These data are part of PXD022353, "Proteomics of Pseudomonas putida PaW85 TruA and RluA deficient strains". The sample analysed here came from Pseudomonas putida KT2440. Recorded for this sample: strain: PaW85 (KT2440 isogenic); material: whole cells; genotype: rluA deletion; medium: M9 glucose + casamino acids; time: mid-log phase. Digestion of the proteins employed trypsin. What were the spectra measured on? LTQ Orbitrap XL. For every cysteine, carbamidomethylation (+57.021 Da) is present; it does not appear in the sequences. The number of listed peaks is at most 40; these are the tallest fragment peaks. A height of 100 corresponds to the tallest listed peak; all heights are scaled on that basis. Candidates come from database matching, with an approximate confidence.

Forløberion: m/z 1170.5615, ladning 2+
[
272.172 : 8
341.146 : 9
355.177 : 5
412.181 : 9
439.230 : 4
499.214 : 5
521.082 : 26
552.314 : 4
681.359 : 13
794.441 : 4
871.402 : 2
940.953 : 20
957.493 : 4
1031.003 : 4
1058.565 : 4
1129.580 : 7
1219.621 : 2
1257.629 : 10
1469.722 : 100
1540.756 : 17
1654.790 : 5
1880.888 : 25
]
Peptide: WSVSPENAPDQATYIELTYR (0.50); WSVSPENAPDQATYLELTYR (0.50)
Mass alone cannot separate the I and L versions.
Peak annotations (best match):
- 341.146: int. PEN
- 355.177: b3-H2O
- 412.181: int. PENA
- 439.230: y3
- 552.314: y4
- 681.359: y5
- 794.441: y6
- 871.402: b8
- 940.953: y16^2
- 957.493: y7
- 1058.565: y8
- 1129.580: y9
- 1257.629: y10
- 1469.722: y12
- 1540.756: y13
- 1654.790: y14
- 1880.888: y16